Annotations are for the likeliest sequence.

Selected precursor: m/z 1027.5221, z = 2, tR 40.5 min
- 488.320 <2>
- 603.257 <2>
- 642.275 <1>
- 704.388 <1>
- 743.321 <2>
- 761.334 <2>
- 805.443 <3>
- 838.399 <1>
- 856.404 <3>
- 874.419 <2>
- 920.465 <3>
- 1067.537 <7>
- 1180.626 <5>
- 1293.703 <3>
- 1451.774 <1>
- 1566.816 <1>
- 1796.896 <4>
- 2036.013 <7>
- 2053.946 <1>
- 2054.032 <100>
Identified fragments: 488.320 is y4; 704.388 is y6; 805.443 is y7; 920.465 is y8; 1067.537 is y9; 1180.626 is y10; 1293.703 is y11; 1451.774 is y13; 1566.816 is y14; 1796.896 is y16; 603.257 is b6; 761.334 is b8; 874.419 is b9; 642.275 is b7-18; 743.321 is b8-18; 856.404 is b9-18; 2054.032 is prec
Candidate sequences:
1. SGITEN(deam)GTIIFDTTDNKVK	0.98
Elemental formula: C88H144N22O34
Calculated monoisotopic mass: 2053.0215 Da
Error: +3.9 ppm
Cleavages seen: 10 of 18
Precursor neutral mass: 2053.030 Da

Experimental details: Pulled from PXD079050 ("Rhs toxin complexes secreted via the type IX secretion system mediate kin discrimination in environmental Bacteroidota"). Species of origin: Chryseobacterium nematophagum. Recorded for this sample: material: culture supernatant (secreted proteins); genotype: wild type; time: overnight culture; extract: TCA precipitation. The enzyme used for digestion was trypsin. Instrument used: timsTOF HT.